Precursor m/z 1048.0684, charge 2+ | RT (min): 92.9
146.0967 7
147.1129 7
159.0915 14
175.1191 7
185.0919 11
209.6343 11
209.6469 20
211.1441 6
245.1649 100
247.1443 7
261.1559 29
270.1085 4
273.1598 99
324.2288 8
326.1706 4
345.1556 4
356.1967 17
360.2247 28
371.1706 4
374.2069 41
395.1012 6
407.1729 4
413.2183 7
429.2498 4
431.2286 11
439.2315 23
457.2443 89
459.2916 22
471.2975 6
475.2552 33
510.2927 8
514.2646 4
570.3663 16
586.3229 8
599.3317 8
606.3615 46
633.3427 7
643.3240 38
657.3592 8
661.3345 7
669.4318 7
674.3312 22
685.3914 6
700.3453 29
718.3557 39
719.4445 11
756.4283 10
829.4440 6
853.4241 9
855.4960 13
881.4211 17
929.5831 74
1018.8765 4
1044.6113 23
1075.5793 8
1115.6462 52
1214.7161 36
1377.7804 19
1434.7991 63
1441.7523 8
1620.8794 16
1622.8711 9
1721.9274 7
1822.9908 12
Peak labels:
147.1129,y1+ +K
261.1559,y2+ +N
360.2247,y3+ +V
459.2916,y4+ +V
606.3615,y5+ +F
719.4445,y6+ +I
929.5831,y8+ +PL
1044.6113,y9+ +D
1115.6462,y10+ +A
1214.7161,y11+ +V
1377.7804,y12+ +Y
1434.7991,y13+ +G
1620.8794,y14+ +W
1721.9274,y15+ +T
1822.9908,y16+ +T
273.1598,b2+ +[Delta:H(2)C(2)]-FV
374.2069,b3+ +T
475.2552,b4+ +T
661.3345,b5+ +W
718.3557,b6+ +G
881.4211,b7+ +Y
356.1967,b3-H2O+
457.2443,b4-H2O+
643.3240,b5-H2O+
700.3453,b6-H2O+
146.0967,a1+
245.1649,a2+
633.3427,a5+
853.4241,a7+
211.1441,internal PL
247.1443,internal FV
324.2288,internal PLI
326.1706,internal DPL
345.1556,internal TWG
407.1729,internal WGY
471.2975,internal PLIF
570.3663,internal PLIFV
669.4318,internal PLIFVV
159.0915,immonium W
Sequence: [Delta:H(2)C(2)]-FVTTWGYVADPLIFVVNK, good, 90%
Modified residues: an acetaldehyde adduct on the N-terminus
Error: +1.5 ppm
Bond coverage: 15 of 17
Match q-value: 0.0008
Source protein: DctP family TRAP transporter solute-binding subunit (H16_A1328, Q0KC03)
Species: Cupriavidus necator

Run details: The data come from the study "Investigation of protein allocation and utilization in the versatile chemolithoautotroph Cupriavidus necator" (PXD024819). Organism: Cupriavidus necator H16. Sample conditions: strain: H16 (DSM 428); genome: GCA_000009285.2; material: whole cells; setting: chemostat steady state; medium: minimal medium, ammonium limitation (fructose carbon source); dilution rate: 0.25 per hour. Digested with trypsin. The mass spectrometer used was Q Exactive HF, with HCD as the fragmentation method.